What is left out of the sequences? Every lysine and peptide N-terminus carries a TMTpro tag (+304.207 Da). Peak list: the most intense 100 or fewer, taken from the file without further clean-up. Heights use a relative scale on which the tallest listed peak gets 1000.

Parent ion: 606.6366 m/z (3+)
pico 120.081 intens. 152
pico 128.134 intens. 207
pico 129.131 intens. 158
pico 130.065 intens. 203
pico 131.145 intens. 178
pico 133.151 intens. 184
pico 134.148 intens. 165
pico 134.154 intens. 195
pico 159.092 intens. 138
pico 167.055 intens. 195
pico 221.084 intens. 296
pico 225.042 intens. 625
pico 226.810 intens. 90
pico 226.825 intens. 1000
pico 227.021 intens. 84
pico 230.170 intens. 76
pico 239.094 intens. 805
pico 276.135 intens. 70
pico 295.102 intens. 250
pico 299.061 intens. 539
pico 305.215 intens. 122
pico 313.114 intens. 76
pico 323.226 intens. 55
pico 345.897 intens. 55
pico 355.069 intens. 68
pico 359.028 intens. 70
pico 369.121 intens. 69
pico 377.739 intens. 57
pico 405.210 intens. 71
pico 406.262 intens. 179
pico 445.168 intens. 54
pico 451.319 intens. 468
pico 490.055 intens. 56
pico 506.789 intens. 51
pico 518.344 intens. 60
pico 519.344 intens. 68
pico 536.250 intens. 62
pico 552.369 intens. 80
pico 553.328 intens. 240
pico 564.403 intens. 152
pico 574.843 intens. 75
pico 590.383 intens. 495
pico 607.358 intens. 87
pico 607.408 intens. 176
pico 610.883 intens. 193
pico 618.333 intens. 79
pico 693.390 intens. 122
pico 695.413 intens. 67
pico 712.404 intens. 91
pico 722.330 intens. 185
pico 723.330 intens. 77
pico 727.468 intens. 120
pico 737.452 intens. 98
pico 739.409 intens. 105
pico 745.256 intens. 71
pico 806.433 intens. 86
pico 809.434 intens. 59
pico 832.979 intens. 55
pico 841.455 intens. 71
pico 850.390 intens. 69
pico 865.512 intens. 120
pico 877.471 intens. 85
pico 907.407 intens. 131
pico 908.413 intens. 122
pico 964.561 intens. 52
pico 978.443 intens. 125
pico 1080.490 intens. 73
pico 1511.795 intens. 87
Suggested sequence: TFWTAGQWMTER [very high, 99%]
Modified residues: only the fixed ones | Formula: C77[13C]7H121N19[15N]2O22S | Calculated monoisotopic mass: 1816.8891 Da | Error: -0.6 ppm | Explained intensity: 26% | Cleavages seen: 9 of 11 | From protein: Probable acyl-CoA dehydrogenase (Bd2924, Q6MJ59) | Neutral mass: 1816.888 Da
Annotated peaks:
120.081  Imm-F
128.134  reporter ion
129.131  reporter ion
131.145  reporter ion
133.151  reporter ion
134.148  reporter ion
134.154  reporter ion
159.092  Imm-W
305.215  tag ion
405.210  y3
406.262  b1
536.250  y4
553.328  b2
722.330  y5
723.330  y5 13C
739.409  b3
850.390  y6
907.407  y7
908.413  y7 13C
978.443  y8

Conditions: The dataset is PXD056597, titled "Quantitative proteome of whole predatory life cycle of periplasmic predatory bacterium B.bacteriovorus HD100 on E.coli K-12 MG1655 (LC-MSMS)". Taxonomy: Bdellovibrio bacteriovorus HD100. Conditions of this sample: strain: HD100 and K-12 MG1655; material: cell pellet; genotype: wild type; medium: Ca/HEPES buffer. Enzymatic digestion was performed using trypsin. MS/MS acquired on Orbitrap Fusion Lumos.